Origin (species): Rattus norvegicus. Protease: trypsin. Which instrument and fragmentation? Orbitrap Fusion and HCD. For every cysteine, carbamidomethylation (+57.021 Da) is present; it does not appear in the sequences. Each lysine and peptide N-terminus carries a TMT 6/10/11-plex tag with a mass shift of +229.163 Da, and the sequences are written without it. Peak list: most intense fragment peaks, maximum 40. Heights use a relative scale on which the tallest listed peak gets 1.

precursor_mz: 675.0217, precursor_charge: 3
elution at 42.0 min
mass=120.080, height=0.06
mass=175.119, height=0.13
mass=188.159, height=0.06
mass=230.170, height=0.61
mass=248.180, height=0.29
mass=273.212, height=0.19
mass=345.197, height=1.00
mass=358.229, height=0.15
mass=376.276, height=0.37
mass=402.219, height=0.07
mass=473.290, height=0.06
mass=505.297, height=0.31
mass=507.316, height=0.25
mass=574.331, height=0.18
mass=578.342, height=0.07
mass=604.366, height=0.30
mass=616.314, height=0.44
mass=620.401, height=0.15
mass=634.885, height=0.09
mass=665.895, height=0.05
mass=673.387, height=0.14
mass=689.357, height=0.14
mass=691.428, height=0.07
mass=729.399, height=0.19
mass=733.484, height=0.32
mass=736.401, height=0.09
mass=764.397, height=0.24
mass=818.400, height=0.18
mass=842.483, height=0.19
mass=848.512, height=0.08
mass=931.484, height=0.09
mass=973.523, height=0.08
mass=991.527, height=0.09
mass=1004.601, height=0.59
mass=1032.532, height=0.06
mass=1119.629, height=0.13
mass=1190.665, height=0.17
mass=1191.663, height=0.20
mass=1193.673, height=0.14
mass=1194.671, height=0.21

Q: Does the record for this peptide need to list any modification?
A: Nope.

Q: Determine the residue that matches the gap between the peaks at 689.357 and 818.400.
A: Gap: 129.043 | Match: glutamate (E) | Residue mass: 129.043

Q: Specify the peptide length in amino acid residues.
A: Its length is 15 residues.

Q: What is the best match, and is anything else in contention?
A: QFVCINTLEDTQAVR (99%)

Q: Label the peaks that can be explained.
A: 120.080 imm(F) | 175.119 y1 | 230.170 intact tag | 358.229 b1 | 505.297 b2 | 574.331 y5 | 604.366 b3 | 689.357 y6 | 736.401 a4 | 764.397 b4 | 818.400 y7 | 931.484 y8 | 991.527 b6 | 1032.532 y9

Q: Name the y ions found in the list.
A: y1, y5, y6, y7, y8 and y9.

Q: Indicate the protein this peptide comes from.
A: WD repeat domain 47 (Wdr47, G3V9M3), residues 605 to 619.